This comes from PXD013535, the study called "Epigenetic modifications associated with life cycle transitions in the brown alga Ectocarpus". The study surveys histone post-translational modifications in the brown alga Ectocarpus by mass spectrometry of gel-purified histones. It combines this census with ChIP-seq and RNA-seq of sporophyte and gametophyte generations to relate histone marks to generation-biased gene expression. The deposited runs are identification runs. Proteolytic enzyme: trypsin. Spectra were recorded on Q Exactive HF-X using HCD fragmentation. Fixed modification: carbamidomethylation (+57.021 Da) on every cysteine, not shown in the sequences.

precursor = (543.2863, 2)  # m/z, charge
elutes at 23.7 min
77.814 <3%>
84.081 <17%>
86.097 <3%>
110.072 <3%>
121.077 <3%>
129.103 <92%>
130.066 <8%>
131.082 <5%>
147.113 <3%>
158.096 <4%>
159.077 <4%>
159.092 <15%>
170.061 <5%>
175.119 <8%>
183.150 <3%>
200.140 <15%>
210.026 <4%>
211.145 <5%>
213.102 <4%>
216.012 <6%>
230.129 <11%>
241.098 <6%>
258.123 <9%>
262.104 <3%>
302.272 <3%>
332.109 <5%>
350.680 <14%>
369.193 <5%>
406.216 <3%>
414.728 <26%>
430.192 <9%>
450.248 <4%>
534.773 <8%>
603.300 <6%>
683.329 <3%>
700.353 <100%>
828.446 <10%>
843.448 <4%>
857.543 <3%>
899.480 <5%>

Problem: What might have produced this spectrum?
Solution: WAKPGHFSR
Estimated probability: 99%
Not ruled out: none

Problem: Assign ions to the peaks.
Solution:
700.353,y6
414.728,y7(2+)
84.081,imm(K-17)
200.140,internal AK
159.092,imm(W)
350.680,y6(2+)
230.129,a2
828.446,y7
258.123,b2
175.119,y1
534.773,precursor-17(2+)
603.300,y5
899.480,y8
369.193,b3-17
450.248,y8(2+)
683.329,y6-17
110.072,imm(H)
406.216,y7-17(2+)

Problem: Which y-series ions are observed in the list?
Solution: y1, y5, y6, y7 and y8.

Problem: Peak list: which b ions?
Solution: b2.

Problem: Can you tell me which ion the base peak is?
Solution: The ion at m/z 700.353 is y6, corresponding to the last 6 residues (PGHFSR), charge 1+.